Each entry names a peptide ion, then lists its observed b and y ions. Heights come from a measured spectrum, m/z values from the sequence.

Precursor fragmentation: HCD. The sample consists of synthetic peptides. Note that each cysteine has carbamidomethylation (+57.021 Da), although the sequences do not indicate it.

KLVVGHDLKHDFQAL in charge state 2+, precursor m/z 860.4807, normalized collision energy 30
132.102|8.00 y1
242.186|13.00 b2
331.198|9.00 y3
341.255|35.01 b3
440.323|33.01 b4
478.266|4.00 y4
497.345|14.00 b5
593.293|2.00 y5
612.312|3.00 y10++
621.851|18.99 b11++
634.404|17.00 b6
640.823|4.00 y11++
690.357|14.00 y12++
695.385|37.99 b12++
730.352|37.01 y6
739.891|33.01 y13++
749.430|24.00 b7
759.415|89.99 b13++
794.933|100.00 b14++
796.433|20.00 y14++
858.447|13.00 y7
862.515|18.99 b8
971.531|14.00 y8
990.609|23.00 b9
1086.558|13.00 y9
1127.668|5.00 b10
1223.617|12.00 y10
1242.695|16.00 b11
1280.638|30.00 y11
1379.707|16.00 y12
1389.764|7.00 b12
1478.775|3.00 y13

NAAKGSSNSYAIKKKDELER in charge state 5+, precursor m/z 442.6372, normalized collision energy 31
175.119|33.01 y1
186.087|9.00 b2
209.126|2.00 y3++
257.124|2.00 b3
304.162|12.00 y2
349.205|3.00 y8+++
386.900|7.00 y9+++
395.209|13.00 y6++
409.194|2.00 b9++
410.579|29.00 y10+++
417.246|18.99 y3
442.241|49.00 b5
459.256|30.00 y7++
464.933|41.99 y11+++
493.944|68.99 y12+++
523.304|58.98 y8++
531.958|20.00 y13+++
546.288|23.00 y4
555.297|28.00 b16+++
560.969|10.00 y14+++
579.846|43.99 y9++
589.979|7.00 y15+++
598.311|4.00 b17+++
608.987|17.00 y16+++
615.364|100.00 y10++
651.685|4.00 y17+++
661.315|25.00 y5
696.896|29.00 y11++
740.412|18.99 y12++
789.410|24.00 y6
797.433|5.00 y13++
832.442|5.00 b16++
840.949|7.00 y14++
917.505|16.00 y7
1045.600|4.00 y8

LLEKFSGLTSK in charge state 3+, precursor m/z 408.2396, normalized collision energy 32
147.113|18.99 y1
227.175|11.00 b2
234.145|33.01 y2
335.193|40.99 y3
370.203|1.00 y7++
434.250|27.00 y8++
448.277|7.00 y4
498.772|7.00 y9++
505.298|27.00 y5
555.314|13.00 y10++
592.330|58.01 y6
739.398|100.00 y7
775.435|4.00 b7
867.493|27.00 y8
996.536|6.00 y9

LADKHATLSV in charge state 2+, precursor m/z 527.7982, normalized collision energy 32
118.086|48.00 y1
185.128|34.01 b2
205.118|100.00 y2
369.201|34.01 b7++
425.743|15.00 b8++
469.259|36.01 b9++
471.256|15.00 y9++
636.346|28.00 b6
737.394|56.98 b7
850.478|37.99 b8
870.468|42.99 y8
941.505|20.00 y9

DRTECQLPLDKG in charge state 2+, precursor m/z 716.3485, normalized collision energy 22
204.134|35.01 y2
272.135|3.00 b2
319.161|17.00 y3
452.203|3.00 b7++
500.729|3.00 b8++
502.226|10.00 b4
529.298|62.99 y5
614.785|5.00 b10++
642.382|3.00 y6
658.835|64.01 y11++
678.832|17.00 b11++
790.315|13.00 b6
903.399|100.00 b7
930.471|5.00 y8
1113.536|28.00 b9
1160.562|3.00 y10
1228.563|58.01 b10

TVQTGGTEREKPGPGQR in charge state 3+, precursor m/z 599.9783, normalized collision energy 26
201.123|18.99 b2
306.167|5.00 y6++
329.182|7.00 b3
430.230|3.00 b4
512.786|2.00 y9++
514.273|1.00 y5
594.304|20.00 b11++
611.326|15.00 y6
656.342|5.00 y12++
684.853|23.00 y13++
735.376|48.00 y14++
799.406|100.00 y15++
848.940|2.00 y16++
1187.601|2.00 b11

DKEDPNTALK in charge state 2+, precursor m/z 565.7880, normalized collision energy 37
147.113|48.00 y1
244.129|25.00 b2
260.197|33.01 y2
331.234|17.00 y3
350.151|2.00 b6++
373.172|28.00 b3
400.675|6.00 b7++
432.282|16.00 y4
488.199|27.00 b4
508.275|8.00 y9++
546.325|7.00 y5
643.377|100.00 y6
699.294|7.00 b6
758.404|21.00 y7
800.342|6.00 b7
871.379|8.00 b8
887.447|33.01 y8
984.463|2.00 b9